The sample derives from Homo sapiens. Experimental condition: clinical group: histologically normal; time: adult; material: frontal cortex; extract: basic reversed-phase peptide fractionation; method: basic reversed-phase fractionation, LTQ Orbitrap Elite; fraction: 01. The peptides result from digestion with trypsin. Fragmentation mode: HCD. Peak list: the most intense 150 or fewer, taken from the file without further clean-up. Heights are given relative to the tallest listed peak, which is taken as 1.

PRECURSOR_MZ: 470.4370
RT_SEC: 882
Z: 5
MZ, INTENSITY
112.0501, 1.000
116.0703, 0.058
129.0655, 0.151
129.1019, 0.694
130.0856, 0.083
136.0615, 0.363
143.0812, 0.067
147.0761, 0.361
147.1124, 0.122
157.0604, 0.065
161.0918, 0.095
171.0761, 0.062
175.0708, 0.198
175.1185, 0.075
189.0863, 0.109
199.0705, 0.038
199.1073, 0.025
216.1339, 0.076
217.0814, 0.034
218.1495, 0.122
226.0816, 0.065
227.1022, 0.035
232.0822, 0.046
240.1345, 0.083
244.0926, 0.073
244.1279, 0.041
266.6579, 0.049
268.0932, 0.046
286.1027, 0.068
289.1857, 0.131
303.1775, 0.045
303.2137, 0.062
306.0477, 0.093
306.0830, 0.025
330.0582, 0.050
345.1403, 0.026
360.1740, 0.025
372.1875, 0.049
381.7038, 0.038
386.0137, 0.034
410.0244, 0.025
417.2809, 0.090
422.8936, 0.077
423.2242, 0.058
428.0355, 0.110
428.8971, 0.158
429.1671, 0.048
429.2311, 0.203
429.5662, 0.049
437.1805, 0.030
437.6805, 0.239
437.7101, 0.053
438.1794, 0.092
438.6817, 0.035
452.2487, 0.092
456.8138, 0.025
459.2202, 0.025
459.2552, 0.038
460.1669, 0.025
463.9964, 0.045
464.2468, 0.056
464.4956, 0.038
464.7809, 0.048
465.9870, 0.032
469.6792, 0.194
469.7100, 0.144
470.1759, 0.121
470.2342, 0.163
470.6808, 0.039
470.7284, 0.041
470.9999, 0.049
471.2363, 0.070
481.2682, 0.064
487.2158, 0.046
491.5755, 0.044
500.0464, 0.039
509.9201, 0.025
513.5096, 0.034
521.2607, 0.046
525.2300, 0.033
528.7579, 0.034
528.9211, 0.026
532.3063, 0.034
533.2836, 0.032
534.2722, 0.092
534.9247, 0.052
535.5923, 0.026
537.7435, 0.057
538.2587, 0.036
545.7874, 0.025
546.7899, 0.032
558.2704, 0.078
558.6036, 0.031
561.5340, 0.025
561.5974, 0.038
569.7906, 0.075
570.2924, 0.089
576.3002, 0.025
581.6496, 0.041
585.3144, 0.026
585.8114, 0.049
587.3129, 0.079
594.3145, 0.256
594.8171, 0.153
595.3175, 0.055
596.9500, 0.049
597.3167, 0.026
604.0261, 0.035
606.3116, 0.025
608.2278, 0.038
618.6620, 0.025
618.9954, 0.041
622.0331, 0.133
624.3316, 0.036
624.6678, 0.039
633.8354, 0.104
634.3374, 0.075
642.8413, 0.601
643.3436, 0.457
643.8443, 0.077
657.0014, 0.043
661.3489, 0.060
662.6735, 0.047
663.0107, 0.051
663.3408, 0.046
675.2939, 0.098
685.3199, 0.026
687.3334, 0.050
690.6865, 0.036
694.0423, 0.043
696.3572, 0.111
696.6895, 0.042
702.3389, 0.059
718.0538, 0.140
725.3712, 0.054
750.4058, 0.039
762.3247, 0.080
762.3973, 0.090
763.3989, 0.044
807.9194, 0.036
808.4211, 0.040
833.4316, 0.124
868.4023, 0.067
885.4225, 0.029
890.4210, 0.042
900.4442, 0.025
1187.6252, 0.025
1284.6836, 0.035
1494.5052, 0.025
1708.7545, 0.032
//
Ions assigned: 129.1019 y1-H2O, 130.0856 y1-NH3, 147.0761 a2, 147.1124 y1, 157.0604 b2-H2O, 175.0708 b2, 218.1495 y2, 244.0926 b3-H2O, 266.6579 y5++, 289.1857 y3, 345.1403 b4-H2O, 372.1875 internal DQK, 381.7038 y7++, 417.2809 y4, 428.8971 y12+++, 429.2311 y12+++ iso1, 429.5662 y12+++ iso2, 452.2487 internal KPPE, 459.2202 internal QKDS, 459.2552 internal KDSK, 460.1669 b5-H2O, 481.2682 y9++, 487.2158 internal DQKD, 532.3063 y5, 545.7874 y10++, 581.6496 y16+++, 585.3144 y11-H2O++, 594.3145 y11++, 594.8171 y11++ iso1, 595.3175 y11++ iso2, 624.3316 y17+++, 624.6678 y17+++ iso1, 633.8354 y12-H2O++, 634.3374 y12-H2O++ iso1, 642.8413 y12++, 643.3436 y12++ iso1, 643.8443 y12++ iso2, 661.3489 y6, 662.6735 y18+++, 663.0107 y18+++ iso1, 663.3408 y18+++ iso2, 685.3199 b13-H2O++, 687.3334 b19+++, 696.3572 y19+++, 696.6895 y19+++ iso1, 725.3712 y20+++, 750.4058 y14++, 762.3973 y7, 763.3989 y7 iso1, 807.9194 y15++, 808.4211 y15++ iso1, 833.4316 y8, 1187.6252 y11, 1284.6836 y12
Assignment: SSSTDQKDSKPPEKATEDKAAK
Conf.: 0.99
Alternatives: -
Molecular formula: C96H162N28O40 | Monoisotopic mass: 2347.1503 Da | Precursor error: -0.7 ppm | From protein: Neurofilament heavy polypeptide (NEFH, P12036) | Protein positions: 997-1018 | Precursor neutral mass: 2347.149 Da | Order not shown by the fragments: S9-K10